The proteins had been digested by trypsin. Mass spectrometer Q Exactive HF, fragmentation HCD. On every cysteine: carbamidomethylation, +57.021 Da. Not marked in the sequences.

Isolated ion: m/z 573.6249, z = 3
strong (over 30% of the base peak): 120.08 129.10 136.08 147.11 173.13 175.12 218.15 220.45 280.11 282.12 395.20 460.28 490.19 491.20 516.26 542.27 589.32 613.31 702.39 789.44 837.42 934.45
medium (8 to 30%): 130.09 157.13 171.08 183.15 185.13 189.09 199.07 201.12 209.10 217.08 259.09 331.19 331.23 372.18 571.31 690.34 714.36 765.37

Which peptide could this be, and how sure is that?
#1 SGHLFATSESIEEIAK [very high]

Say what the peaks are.
120.08 (imm. F) | 129.10 (y1-18) | 130.09 (y1-17) | 147.11 (y1) | 157.13 (internal IA-28) | 171.08 (internal TS-18) | 185.13 (internal IA) | 189.09 (internal TS) | 199.07 (internal SE-18) | 201.12 (y2-17) | 217.08 (internal SE) | 218.15 (y2) | 259.09 (internal EE) | 282.12 (b3) | 331.23 (y3) | 372.18 (internal IEE) | 395.20 (b4) | 460.28 (y4) | 542.27 (b5) | 571.31 (y5-18) | 589.32 (y5) | 613.31 (b6) | 702.39 (y6) | 714.36 (b7) | 789.44 (y7)

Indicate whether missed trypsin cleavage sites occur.
None were missed.

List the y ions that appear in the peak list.
y1, y2, y3, y4, y5, y6 and y7.

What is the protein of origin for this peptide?
Protein singed (sn, Q24524), residues 376 to 391.

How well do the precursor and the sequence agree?
By calculation the m/z is 573.6247, which means an error of +0.3 ppm.